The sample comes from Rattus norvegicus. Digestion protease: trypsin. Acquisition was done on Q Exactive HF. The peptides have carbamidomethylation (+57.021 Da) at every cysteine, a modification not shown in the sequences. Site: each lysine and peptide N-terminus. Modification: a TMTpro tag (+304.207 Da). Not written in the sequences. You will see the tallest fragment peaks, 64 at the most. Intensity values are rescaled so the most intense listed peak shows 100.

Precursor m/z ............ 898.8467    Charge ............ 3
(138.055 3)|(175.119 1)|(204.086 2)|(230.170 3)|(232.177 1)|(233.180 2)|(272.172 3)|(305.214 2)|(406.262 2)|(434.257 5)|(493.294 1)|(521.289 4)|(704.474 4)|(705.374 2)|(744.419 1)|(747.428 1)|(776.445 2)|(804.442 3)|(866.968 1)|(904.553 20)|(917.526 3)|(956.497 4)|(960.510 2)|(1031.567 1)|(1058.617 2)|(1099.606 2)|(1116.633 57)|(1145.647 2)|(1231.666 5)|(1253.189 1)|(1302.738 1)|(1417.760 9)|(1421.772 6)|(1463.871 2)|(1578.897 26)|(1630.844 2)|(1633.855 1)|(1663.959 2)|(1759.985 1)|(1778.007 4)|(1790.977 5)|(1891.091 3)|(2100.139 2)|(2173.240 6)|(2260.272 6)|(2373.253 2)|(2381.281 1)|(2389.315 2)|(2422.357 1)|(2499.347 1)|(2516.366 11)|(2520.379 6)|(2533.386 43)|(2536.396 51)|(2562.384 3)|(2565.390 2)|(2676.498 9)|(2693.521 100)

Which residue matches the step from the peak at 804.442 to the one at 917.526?
Measured gap 113.084 versus residue mass 113.084: a match to leucine or isoleucine (L/I).

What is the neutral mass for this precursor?
Multiplying (m/z − 1.00728) by 3 gives a neutral mass of 2693.518 Da.

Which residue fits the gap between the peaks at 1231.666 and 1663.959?
That is a gap of 432.293, so it matches lysine (K) with a TMTpro tag (residue mass 432.302).

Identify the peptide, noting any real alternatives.
ESPSVLNKDPDAEKPR (prob. 99%)

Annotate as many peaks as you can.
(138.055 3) unassigned|(175.119 1) y1|(204.086 2) unassigned|(230.170 3) unassigned|(232.177 1) unassigned|(233.180 2) unassigned|(272.172 3) y2|(305.214 2) cleaved tag|(406.262 2) a1|(434.257 5) b1|(493.294 1) a2|(521.289 4) b2|(704.474 4) y3|(705.374 2) b4|(744.419 1) unassigned|(747.428 1) unassigned|(776.445 2) a5|(804.442 3) b5|(866.968 1) unassigned|(904.553 20) y5|(917.526 3) b6|(956.497 4) unassigned|(960.510 2) unassigned|(1031.567 1) b7|(1058.617 2) unassigned|(1099.606 2) y7-17|(1116.633 57) y7|(1145.647 2) unassigned|(1231.666 5) y8|(1253.189 1) unassigned|(1302.738 1) unassigned|(1417.760 9) unassigned|(1421.772 6) unassigned|(1463.871 2) b8|(1578.897 26) b9|(1630.844 2) unassigned|(1633.855 1) unassigned|(1663.959 2) y9|(1759.985 1) y10-18|(1778.007 4) y10|(1790.977 5) b11|(1891.091 3) y11|(2100.139 2) unassigned|(2173.240 6) unassigned|(2260.272 6) unassigned|(2373.253 2) unassigned|(2381.281 1) unassigned|(2389.315 2) unassigned|(2422.357 1) unassigned|(2499.347 1) unassigned|(2516.366 11) unassigned|(2520.379 6) unassigned|(2533.386 43) unassigned|(2536.396 51) unassigned|(2562.384 3) unassigned|(2565.390 2) unassigned|(2676.498 9) unassigned|(2693.521 100) unassigned

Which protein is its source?
Potassium/sodium hyperpolarization-activated cyclic nucleotide-gated channel 1 (Hcn1, Q9JKB0), residues 882 to 897.